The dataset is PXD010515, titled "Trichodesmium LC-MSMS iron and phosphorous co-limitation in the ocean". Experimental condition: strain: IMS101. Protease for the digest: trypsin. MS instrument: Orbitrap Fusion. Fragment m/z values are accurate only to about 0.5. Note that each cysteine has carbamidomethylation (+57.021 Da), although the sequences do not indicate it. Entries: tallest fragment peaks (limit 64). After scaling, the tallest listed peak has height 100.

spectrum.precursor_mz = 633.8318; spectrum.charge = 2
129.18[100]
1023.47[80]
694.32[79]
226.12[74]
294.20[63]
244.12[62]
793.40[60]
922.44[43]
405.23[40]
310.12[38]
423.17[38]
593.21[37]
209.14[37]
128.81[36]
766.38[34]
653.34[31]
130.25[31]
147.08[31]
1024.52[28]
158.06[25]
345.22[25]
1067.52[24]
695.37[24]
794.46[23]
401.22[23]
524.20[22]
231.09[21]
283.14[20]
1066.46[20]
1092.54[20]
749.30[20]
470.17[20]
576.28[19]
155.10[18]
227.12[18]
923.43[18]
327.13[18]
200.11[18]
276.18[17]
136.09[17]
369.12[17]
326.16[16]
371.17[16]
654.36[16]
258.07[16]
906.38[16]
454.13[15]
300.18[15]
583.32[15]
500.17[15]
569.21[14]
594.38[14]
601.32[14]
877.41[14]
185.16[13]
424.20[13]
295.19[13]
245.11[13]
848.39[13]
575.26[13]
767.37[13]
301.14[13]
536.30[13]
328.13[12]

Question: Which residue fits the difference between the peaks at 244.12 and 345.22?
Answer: A difference of 101.10 is observed; it matches threonine (T), residue mass 101.05.

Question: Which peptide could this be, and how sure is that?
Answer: DKTEVTGIEFK
Posterior probability: 0.99

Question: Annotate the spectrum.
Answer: y1 (147.08), y2 (294.20), y3 (423.17), y4 (536.30), y5 (593.21), y6 (694.32), y7 (793.40), y8 (922.44), y9 (1023.47), b2 (244.12), b3 (345.22), y2-H2O (276.18), y5-H2O (575.26), b2-H2O (226.12), b3-H2O (327.13), a10 (1092.54), y5-NH3 or y10++ (576.28), y3 13C (424.20), y5 13C (594.38), y6 13C (695.37), y7 13C (794.46), y8 13C (923.43), y9 13C (1024.52)

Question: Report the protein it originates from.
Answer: Geranylgeranyl reductase (Tery_3777, Q10Y50), residues 111 to 121.

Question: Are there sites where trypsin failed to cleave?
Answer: Missed sites: 1, after K2.